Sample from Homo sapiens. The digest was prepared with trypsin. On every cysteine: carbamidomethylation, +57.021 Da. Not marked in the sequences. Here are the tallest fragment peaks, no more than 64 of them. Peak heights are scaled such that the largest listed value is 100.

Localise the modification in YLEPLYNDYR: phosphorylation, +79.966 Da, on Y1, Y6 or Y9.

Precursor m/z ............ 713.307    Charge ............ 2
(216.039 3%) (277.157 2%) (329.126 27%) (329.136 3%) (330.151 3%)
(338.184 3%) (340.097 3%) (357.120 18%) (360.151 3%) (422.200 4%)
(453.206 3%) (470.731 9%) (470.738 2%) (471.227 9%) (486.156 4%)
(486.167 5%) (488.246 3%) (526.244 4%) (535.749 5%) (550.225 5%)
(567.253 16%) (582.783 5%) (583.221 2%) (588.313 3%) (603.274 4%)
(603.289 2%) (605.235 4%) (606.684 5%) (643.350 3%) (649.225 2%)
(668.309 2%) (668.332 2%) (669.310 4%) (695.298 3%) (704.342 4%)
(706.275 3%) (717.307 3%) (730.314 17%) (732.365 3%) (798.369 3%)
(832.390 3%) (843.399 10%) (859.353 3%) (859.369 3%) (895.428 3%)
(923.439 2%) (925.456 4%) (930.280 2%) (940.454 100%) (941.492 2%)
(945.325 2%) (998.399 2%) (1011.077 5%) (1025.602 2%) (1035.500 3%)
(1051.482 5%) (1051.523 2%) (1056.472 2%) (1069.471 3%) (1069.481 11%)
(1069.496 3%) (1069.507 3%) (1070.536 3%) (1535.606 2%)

When tested against b2 at 357.120, y5 at 730.314 and y7 at 940.454, the placement at Y1 holds and the placement at Y6 does not. Take b2 at 357.120, y5 at 730.314 and y7 at 940.454: this evidence fits Y1 and not Y9. The answer is Y1, corresponding to Y(+79.97)LEPLYNDYR.

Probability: 0.99
Interpreted peaks: 216.04 is a1, 277.16 is LY internal, 329.13 is a2, 338.18 is y2, 357.12 is b2, 422.20 is y6++, 453.21 is y3, 470.73 is y7++, 486.17 is b3, 526.24 is y8-H2O++, 550.23 is y4-NH3, 567.25 is y4, 582.78 is y9-H2O++, 583.22 is b4, 603.27 is PLYND internal, 730.31 is y5, 843.40 is y6, 859.37 is b6, 923.44 is y7-NH3, 940.45 is y7, 1051.48 is y8-H2O, 1069.50 is y8